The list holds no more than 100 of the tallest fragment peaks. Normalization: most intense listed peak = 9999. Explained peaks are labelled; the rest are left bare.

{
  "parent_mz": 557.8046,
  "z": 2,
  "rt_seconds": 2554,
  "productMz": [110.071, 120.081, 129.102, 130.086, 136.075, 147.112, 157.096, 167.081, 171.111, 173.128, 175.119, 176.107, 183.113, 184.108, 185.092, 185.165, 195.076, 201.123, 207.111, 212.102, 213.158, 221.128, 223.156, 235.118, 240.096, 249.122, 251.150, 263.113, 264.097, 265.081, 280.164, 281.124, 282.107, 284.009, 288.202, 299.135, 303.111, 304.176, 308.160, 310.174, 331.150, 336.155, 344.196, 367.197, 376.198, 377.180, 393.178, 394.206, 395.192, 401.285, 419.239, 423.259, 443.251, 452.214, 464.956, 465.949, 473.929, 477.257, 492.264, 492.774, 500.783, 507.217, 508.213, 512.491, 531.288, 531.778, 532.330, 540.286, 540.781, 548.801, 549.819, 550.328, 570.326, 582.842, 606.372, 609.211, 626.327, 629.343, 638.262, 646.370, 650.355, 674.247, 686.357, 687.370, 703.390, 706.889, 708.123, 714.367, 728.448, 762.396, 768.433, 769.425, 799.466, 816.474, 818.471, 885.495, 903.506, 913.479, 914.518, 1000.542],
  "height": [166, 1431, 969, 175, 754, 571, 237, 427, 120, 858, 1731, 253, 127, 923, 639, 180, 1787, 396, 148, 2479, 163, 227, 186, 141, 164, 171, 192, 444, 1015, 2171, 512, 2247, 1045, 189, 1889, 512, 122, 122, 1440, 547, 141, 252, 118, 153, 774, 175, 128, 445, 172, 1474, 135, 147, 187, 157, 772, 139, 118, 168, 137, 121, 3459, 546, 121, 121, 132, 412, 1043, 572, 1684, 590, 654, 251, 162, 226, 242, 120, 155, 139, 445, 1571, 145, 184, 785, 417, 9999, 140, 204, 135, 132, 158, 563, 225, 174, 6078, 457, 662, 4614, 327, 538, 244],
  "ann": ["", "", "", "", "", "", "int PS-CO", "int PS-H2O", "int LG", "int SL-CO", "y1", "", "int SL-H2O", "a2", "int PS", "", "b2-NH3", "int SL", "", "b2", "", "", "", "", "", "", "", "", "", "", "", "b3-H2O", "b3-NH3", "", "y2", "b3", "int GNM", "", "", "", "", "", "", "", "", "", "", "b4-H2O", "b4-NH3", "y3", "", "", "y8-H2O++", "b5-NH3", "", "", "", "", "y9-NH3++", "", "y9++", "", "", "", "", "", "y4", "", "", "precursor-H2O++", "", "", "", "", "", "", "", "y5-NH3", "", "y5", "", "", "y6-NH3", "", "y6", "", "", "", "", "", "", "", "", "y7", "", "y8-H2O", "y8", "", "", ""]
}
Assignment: NPSLGNMILR
Confidence: 99%
Elemental formula: C47H83N15O14S
Precursor error: -1.6 ppm
Cleavages seen: 9 of 9
Species: Homo sapiens

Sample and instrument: Taxon: Homo sapiens. The digest was prepared with trypsin. Fragmented using HCD.